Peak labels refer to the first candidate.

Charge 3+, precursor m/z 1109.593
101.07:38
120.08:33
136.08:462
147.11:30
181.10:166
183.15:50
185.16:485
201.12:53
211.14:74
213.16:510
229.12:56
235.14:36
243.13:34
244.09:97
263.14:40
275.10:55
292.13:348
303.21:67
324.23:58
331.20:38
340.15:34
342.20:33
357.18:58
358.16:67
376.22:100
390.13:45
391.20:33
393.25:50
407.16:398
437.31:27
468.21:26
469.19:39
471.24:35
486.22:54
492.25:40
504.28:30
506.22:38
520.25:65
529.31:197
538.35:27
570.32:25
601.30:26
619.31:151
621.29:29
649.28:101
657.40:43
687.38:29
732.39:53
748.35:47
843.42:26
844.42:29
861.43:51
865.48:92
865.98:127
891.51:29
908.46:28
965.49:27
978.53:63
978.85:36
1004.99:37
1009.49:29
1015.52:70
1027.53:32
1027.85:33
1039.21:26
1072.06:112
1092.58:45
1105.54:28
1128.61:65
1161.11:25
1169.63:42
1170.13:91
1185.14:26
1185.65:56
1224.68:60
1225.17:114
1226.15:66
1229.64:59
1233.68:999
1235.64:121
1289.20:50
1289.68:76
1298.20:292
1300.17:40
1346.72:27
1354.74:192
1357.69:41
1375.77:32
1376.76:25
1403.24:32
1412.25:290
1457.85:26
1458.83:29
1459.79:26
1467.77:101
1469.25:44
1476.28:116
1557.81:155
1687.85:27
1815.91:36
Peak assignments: 147.11 y1 +K | 303.21 y2 +R | 529.31 y4 +PE | 657.40 y5 +K | 891.51 y7 +SF | 978.53 y8 +S | 1092.58 y9 +N | 1229.64 y10 +H | 1357.69 y11 +Q | 1557.81 y13 +SI | 1815.91 y15 +EE | 908.46 y15(2+) | 1015.52 y17(2+) +TI | 1072.06 y18(2+) +L | 1128.61 y19(2+) +I | 1185.14 y20(2+) +L | 1233.68 y21(2+) +P | 1298.20 y22(2+) +E | 1354.74 y23(2+) +L | 1412.25 y24(2+) +D | 1476.28 y25(2+) +Q | 213.16 b2 +IV | 376.22 b3 +Y | 504.28 b4 +Q | 619.31 b5 +D | 732.39 b6 +L | 861.43 b7 +E | 1225.17 y21-17(2+) | 1289.20 y22-18(2+) | 1289.68 y22-17(2+) | 1403.24 y24-18(2+) | 1467.77 y25-17(2+) | 601.30 b5-18 | 843.42 b7-18 | 185.16 a2 | 183.15 PL-28 internal | 201.12 SI internal | 211.14 PL internal | 229.12 DL internal | 235.14 VY-28 internal | 243.13 LE internal | 244.09 QD internal | 263.14 VY internal | 292.13 YQ internal | 324.23 PLI internal | 340.15 DLE-18 internal | 357.18 QDL internal | 358.16 DLE internal | 391.20 VYQ internal | 407.16 YQD internal | 437.31 PLIL internal | 486.22 QDLE internal | 506.22 VYQD internal | 101.07 immonium Q | 120.08 immonium F | 136.08 immonium Y | 1185.65 y20(2+) iso1
Possible identities:
* IVYQDLEPLILTIEESIQHNSSFKPERK (confident, 99%)
Elemental formula: C150H240N38O47 | Calculated mass: 3325.7558 Da | Share of listed intensity explained: 77% | Cleavages seen: 21 of 27 | Organism: Homo sapiens | Observed mass: 3325.757 Da

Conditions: The origin of the sample is Homo sapiens. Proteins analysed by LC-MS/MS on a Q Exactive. Sample conditions: method: Q Exactive, LC-MS/MS. Digestion was done with trypsin. Fragmentation by HCD.